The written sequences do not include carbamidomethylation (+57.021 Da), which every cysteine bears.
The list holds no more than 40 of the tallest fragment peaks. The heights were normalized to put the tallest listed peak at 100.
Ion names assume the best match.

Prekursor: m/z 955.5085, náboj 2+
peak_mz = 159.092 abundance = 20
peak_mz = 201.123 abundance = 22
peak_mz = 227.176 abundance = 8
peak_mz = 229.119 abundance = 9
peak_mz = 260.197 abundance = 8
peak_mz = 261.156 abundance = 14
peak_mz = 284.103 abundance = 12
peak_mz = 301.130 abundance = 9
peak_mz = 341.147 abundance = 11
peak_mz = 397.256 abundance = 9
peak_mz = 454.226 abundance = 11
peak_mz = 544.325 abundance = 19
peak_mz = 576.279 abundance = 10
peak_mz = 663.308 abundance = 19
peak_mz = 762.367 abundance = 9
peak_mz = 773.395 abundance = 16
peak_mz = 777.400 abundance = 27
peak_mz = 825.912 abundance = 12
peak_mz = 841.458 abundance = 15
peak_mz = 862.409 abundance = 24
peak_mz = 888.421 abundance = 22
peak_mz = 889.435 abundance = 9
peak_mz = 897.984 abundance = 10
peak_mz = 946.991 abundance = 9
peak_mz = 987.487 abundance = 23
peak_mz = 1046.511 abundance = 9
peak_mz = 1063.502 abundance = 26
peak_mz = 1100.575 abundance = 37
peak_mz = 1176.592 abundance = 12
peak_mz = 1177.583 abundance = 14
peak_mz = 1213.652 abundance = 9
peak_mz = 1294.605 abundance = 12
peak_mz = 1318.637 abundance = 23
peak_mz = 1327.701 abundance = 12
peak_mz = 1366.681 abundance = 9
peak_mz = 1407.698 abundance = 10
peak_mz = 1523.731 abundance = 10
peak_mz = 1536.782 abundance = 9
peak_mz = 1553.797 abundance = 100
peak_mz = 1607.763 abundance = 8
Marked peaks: 260.20 y2, 397.26 y3, 544.33 y4, 773.40 y6, 888.42 y7, 987.49 y8, 1100.58 y9, 1213.65 y10, 1327.70 y11, 1553.80 y13, 777.40 y13(2+), 841.46 y14(2+), 897.98 y15(2+), 229.12 b2, 1366.68 b12, 825.91 b14(2+), 1536.78 y13-NH3, 201.12 a2, 946.99 prec-NH3(2+), 227.18 internal IL, 341.15 internal PEN
Best match: DLKPENILVDNDFHIK
How sure: 0.99
Formula: C86H136N22O27
Calculated mass: 1908.9945 Da
Precursor error: +4.1 ppm
Share of listed intensity explained: 60%
Bonds covered: 12 of 15
Source protein: Receptor-interacting serine/threonine-protein kinase 1 (RIPK1, Q13546)
Position in protein: 138-153
Residues the ladder does not order: P4-E5, N11-D12, I15-K16

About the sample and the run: Sample: Homo sapiens. Recorded for this sample: run type: fraction series; strain: Hep3B; material: cells; health: hepatocellular carcinoma; method: Q Exactive, data-dependent LC-MS/MS; fraction: fraction 5. Method used for fragmentation: HCD.